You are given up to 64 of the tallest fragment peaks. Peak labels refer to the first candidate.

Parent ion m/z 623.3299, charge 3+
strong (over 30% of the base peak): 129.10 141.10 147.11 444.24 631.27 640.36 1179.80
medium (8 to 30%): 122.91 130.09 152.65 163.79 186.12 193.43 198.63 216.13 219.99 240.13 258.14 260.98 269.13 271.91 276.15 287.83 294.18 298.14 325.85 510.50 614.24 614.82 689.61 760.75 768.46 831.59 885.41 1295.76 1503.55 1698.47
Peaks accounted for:
* 147.11 = y1 +K
* 276.15 = y2 +E
* 444.24 = y4 +PA
* 640.36 = y6 +PV
* 768.46 = y7 +K
* 186.12 = b1 +[Carbamidomethyl]-K
* 631.27 = b6
* 129.10 = y1-H2O
* 130.09 = y1-NH3
* 258.14 = y2-H2O
* 298.14 = b2-NH3
* 614.24 = b6-NH3
* 216.13 = int. SK
* 294.18 = int. PVP
Matches:
  [Carbamidomethyl]-KEGSDGPLATSKPVPAEK - low, 40%
  other - low, 60%

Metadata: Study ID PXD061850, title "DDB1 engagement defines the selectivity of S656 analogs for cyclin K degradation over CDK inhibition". Source organism: Homo sapiens. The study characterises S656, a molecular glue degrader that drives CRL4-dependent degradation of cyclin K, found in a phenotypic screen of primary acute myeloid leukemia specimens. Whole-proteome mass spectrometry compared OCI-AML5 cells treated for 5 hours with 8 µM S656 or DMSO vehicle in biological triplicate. Sample conditions: strain: OCI-AML5; material: cells. Proteins were digested with trypsin. Acquisition: HCD on Q Exactive HF.